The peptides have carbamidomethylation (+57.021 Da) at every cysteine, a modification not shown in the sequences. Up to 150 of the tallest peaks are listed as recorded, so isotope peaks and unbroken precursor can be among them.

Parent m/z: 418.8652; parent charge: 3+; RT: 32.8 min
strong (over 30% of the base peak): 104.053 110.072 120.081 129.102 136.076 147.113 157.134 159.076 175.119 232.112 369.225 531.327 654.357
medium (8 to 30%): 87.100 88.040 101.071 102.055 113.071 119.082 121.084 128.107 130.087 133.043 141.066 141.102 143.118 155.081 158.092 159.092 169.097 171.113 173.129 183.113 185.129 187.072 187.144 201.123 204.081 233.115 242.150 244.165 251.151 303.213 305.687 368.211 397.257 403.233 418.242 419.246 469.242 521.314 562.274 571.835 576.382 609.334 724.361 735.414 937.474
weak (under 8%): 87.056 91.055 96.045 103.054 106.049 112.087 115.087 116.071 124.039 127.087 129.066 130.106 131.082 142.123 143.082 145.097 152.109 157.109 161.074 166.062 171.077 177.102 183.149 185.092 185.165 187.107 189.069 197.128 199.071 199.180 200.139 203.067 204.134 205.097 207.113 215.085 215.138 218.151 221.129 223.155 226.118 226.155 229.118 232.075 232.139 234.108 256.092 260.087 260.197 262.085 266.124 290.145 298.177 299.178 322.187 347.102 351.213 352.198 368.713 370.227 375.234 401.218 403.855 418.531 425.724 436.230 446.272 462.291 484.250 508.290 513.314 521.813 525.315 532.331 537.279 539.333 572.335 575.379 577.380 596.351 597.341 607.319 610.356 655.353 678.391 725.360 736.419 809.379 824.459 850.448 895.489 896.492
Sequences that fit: none found

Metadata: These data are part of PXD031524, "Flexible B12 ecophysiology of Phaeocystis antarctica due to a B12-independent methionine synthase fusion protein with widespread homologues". This sample is of Phaeocystis antarctica origin. Digestion enzyme: trypsin. The mass spectrometer was Q Exactive.